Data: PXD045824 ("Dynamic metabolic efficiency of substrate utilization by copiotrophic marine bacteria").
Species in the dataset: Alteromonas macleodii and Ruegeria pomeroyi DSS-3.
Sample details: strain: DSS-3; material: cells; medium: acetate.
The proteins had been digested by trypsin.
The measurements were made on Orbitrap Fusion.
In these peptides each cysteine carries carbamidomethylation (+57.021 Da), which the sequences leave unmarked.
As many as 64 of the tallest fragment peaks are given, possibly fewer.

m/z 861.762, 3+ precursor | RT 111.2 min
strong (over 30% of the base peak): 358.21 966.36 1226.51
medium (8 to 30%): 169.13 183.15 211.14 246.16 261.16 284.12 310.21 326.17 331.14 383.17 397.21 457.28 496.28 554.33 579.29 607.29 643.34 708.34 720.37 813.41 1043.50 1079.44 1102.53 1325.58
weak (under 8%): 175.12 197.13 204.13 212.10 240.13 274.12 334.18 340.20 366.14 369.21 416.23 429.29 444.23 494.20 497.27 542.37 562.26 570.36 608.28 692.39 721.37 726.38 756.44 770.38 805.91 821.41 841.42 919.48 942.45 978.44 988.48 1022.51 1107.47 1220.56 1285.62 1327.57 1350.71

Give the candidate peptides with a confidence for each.
LCGLYLPNGNPVELTESGDPVPGGK
Probability: 0.99

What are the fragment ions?
204.13 = y_2; 212.10 = int(PGG); 261.16 = y_3; 274.12 = b_2; 326.17 = y_7-H2O(2+); 331.14 = b_3; 334.18 = int(GLY); 340.20 = y_4-H2O; 358.21 = y_4; 383.17 = int(PNGN); 416.23 = a_4; 444.23 = b_4; 457.28 = y_5; 494.20 = int(CGLY); 554.33 = y_6; 579.29 = a_5; 607.29 = b_5; 720.37 = b_6; 726.38 = y_8; 813.41 = y_9; 942.45 = y_10; 988.48 = b_9; 1043.50 = y_11; 1102.53 = b_10; 1285.62 = y_13